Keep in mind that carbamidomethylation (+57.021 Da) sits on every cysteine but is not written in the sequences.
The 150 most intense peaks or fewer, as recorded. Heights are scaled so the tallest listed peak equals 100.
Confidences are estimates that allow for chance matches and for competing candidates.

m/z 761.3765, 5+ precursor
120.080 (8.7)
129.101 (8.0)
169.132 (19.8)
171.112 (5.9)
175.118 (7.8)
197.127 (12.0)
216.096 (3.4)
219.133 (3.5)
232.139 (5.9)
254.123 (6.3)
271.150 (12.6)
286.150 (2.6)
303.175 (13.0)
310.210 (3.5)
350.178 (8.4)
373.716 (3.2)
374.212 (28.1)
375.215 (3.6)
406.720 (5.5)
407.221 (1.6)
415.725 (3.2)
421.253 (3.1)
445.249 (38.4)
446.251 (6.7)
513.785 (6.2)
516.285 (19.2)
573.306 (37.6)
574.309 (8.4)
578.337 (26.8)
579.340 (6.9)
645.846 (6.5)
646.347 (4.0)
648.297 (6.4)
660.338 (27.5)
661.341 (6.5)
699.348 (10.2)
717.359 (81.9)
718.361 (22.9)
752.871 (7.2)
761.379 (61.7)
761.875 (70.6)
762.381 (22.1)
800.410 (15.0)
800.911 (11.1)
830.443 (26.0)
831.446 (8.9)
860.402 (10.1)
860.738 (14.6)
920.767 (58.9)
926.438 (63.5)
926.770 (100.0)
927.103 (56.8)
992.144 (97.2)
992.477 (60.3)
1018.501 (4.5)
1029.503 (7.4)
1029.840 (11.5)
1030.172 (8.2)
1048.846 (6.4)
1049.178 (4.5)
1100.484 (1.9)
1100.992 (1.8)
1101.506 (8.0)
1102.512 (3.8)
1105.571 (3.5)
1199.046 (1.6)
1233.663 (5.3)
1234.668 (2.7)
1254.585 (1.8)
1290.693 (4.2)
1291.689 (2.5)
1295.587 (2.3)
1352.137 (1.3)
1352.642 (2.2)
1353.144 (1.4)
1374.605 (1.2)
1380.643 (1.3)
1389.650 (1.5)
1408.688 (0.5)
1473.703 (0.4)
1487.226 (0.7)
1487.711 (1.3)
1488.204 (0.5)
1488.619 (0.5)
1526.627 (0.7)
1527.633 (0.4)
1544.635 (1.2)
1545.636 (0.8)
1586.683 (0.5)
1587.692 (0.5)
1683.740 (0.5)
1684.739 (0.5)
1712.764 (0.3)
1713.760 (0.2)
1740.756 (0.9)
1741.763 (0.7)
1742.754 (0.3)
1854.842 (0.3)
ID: NRPPLPAGTNSKGPPDFSSDEEREPTPVLGSGAAAAGR, probability 99%
Mods: none; Chemical formula: C161H256N50O57; Calculated mass: 3801.8670 Da; Error: -5.5 ppm; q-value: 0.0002; Observed mass: 3801.846 Da
Fragment ions: b(26)+++ M+1 926.77, y(9) 717.36, b(26)+++ 926.44, precursor^5 761.38, b(26)+++ M+2 927.10, y(5) 445.25, y(7) 573.31, y(4) 374.21, y(8) 660.34, b(5) 578.34, y(10) 830.44, y(9) M+1 718.36, PV-CO internal 169.13, y(6) 516.29, b(16)++ 800.41, b(24)+++ M+1 860.74, y(3) 303.18, b(2) 271.15, PV internal 197.13, b(29)+++ M+1 1029.84, b(16)++ M+1 800.91, y(9)-H2O 699.35, b(24)+++ 860.40, y(10) M+1 831.45, immonium F 120.08, y(9)-H2O++ 350.18, y(7) M+1 574.31, b(29)+++ M+2 1030.17, y(1) 175.12, b(29)+++ 1029.50, b(5) M+1 579.34, y(5) M+1 446.25, y(8) M+1 661.34, b(13)++ 645.85, b(2)-NH3 254.12, y(12)++ 513.79, LG internal 171.11, y(2) 232.14, y(10)-H2O++ 406.72, b(12) 1233.66, b(13) 1290.69, b(13)++ M+1 646.35, y(4) M+1 375.22, PVL internal 310.21, b(11) 1105.57, TN internal 216.10, b(7)++ 373.72, y(10)++ 415.73, b(12) M+1 1234.67, y(3)-NH3 286.15, b(13) M+1 1291.69, y(10)-H2O++ M+1 407.22, b(26)-NH3++ 1380.64

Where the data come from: The biological material was derived from Homo sapiens. The enzyme used for digestion was trypsin. For these spectra the fragmentation method was HCD.